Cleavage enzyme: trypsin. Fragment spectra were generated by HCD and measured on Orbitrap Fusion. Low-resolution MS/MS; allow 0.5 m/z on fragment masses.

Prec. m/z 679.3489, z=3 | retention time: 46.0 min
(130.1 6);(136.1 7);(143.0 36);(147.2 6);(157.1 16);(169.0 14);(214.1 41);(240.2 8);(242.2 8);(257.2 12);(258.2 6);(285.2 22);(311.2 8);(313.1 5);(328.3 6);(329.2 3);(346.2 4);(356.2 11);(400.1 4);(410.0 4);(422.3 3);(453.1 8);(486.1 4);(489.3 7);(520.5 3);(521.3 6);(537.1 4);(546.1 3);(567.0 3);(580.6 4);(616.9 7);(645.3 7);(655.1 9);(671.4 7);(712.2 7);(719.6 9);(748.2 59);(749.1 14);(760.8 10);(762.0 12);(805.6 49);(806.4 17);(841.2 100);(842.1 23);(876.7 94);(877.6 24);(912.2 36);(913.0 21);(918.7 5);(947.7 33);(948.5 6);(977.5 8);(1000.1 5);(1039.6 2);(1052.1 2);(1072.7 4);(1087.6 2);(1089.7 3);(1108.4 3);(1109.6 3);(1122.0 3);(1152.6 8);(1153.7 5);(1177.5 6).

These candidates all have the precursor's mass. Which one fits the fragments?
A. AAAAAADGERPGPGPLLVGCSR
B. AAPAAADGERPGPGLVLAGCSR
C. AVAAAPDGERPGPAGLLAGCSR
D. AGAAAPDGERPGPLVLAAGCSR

Answer: A, AAAAAADGERPGPGPLLVGCSR. Count the b and y ions that match: 16 for A, 7 for B, 4 for C and 2 for D.

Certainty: 0.99
Ion assignments:
mz,ion
143.0,b2
157.1,y1-H2O
214.1,b3
257.2,a4
285.2,b4
356.2,b5
422.3,y4
521.3,y5
645.3,b15^2+
655.1,y13^2+
719.6,y14^2+
748.2,y15^2+
805.6,y16^2+
841.2,y17^2+
876.7,y18^2+
912.2,y19^2+
947.7,y20^2+
1152.6,y12
1153.7,y12 isotope